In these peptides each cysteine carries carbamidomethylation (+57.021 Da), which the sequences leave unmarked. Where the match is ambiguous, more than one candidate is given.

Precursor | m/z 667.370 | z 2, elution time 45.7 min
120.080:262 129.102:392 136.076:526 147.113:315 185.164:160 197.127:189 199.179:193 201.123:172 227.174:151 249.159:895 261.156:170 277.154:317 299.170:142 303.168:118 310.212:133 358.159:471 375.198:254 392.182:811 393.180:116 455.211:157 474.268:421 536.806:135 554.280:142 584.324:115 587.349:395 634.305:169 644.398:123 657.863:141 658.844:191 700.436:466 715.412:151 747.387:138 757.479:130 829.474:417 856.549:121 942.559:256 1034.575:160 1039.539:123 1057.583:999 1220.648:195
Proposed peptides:
* LYDLELIVNNK (prob. 99%)
Modifications: none
Cleavages seen: 10 of 10
Fragment annotation: 129.10 -> y1-H2O+; 136.08 -> imm(Y); 147.11 -> y1+; 199.18 -> int. LI-CO; 227.17 -> int. LI; 249.16 -> a2+; 261.16 -> y2+; 277.15 -> b2+; 358.16 -> int. DLE; 375.20 -> y3+; 392.18 -> b3+; 474.27 -> y4+; 587.35 -> y5+; 634.31 -> b5+; 700.44 -> y6+; 747.39 -> b6+; 829.47 -> y7+; 942.56 -> y8+; 1057.58 -> y9+; 1220.65 -> y10+

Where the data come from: Conditions of this sample: run type: standard. Fragmentation: HCD. Origin: chemical peptide synthesis.